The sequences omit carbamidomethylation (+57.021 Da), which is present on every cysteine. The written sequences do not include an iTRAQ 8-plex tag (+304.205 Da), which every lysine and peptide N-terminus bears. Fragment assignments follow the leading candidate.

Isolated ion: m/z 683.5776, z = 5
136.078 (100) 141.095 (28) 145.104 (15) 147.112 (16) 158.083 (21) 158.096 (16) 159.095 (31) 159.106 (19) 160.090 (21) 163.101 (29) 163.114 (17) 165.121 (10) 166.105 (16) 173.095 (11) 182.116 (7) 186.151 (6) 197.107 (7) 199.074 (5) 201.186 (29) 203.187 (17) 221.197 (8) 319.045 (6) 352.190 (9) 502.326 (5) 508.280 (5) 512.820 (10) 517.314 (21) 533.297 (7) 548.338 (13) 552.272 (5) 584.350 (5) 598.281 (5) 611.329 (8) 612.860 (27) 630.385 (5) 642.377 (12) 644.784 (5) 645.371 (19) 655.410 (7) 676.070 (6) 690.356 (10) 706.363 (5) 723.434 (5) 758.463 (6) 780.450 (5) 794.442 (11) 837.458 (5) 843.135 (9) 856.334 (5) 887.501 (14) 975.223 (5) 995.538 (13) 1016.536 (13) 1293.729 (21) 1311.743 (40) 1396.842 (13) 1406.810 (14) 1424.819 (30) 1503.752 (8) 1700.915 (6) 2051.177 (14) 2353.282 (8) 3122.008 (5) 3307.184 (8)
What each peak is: immonium Y (136.078) | y1-NH3 (158.096) | internal TA (173.095) | b4 2+ (512.820) | y5 (517.314) | b5 2+ (548.338) | b6 2+ (612.860) | y6 (645.371) | y7 (758.463) | b9 2+ (794.442) | b14 3+ (843.135) | y8 (887.501) | y14 2+ (995.538) | y9 (1016.536) | b7-H2O (1293.729) | b7 (1311.743) | a8 (1396.842) | b8-H2O (1406.810) | b8 (1424.819)
Peptide matches:
  SKAEAESLYQSKYEELQITAGR (99%)
Modifications: only the fixed ones; Molecular formula: C129[13C]21H245N38[15N]3O48; Precursor mass error: -2.6 ppm; Bond coverage: 11 of 21; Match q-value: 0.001; Protein's organism: Homo sapiens; Measured neutral mass: 3412.852 Da; Residues the ladder does not order: S1-E4, Q10-Y13, I18-R22

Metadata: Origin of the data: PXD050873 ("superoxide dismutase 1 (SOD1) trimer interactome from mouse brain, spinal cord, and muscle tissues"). The sample under study is from Mus musculus. The study seeks proteins that bind SOD1 oligomers (trimers) in mouse tissues. Purified SOD1 proteins were coupled to magnetic beads and used as bait in pull-downs from wild-type mouse brain, spinal cord and skeletal muscle lysates, and bound proteins were identified by mass spectrometry; the runs here cover spinal cord and skeletal muscle pull-downs with two SOD1 mutant baits. Sample details: genotype: wild type; material: skeletal muscle; extract: bead-bound proteins from SOD1 pull-down. The digesting enzyme was trypsin. The instrument was 5800 TOF/TOF.